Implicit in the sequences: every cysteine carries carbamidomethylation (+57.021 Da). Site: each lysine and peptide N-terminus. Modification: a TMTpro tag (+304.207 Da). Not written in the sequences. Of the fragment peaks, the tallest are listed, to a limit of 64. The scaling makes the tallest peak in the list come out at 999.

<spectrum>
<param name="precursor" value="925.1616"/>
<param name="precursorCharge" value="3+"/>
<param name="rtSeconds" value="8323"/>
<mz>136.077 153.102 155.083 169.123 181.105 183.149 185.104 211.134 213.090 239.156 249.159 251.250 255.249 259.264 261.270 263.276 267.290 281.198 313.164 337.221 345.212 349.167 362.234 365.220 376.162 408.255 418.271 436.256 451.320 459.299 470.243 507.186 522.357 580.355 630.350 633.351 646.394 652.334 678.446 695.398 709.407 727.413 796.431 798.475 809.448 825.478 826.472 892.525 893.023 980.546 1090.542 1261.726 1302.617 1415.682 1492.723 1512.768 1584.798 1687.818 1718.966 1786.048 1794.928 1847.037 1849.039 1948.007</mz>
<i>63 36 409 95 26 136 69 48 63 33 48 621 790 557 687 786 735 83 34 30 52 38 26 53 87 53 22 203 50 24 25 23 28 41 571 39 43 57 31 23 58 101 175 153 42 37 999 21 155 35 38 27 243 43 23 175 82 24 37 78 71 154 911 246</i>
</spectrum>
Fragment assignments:
451.320,y_1+
580.355,y_2+
709.407,y_3+
796.431,y_4+
1090.542,y_6+
1302.617,y_8+
1415.682,y_9+
1512.768,y_10+
1948.007,y_15+
362.234,b_1+
630.350,b_4+
727.413,b_5+
826.472,b_6+
980.546,b_8+
1261.726,b_11+
1847.037,b_16+
809.448,b_6-NH3+
798.475,a_6+
365.220,int(PGPL)
436.256,int(PGPLA)
136.077,imm(Y)
Rank 1: GPGNPVPGPLAPLPDYMSEEK
Est. probability: 99%
Mods: only the fixed ones
Intensity explained: 32%
Cleavages seen: 14 of 20
Residues the ladder does not order: P2-N4, P7-G8, P9-A11, P14-D15

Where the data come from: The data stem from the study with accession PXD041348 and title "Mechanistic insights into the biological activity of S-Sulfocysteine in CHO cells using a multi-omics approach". Organism(s): Cricetulus griseus. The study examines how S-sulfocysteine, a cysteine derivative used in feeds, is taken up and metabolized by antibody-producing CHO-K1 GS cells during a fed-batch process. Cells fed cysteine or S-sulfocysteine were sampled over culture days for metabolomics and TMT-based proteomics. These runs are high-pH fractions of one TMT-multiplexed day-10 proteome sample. Sample conditions: run type: fraction series; strain: CHO-K1 GS; material: cells; extract: tryptic peptides, high pH reversed-phase fraction; fraction: fraction 3. Peptides were produced with trypsin as the protease. MS/MS acquired on timsTOF Pro.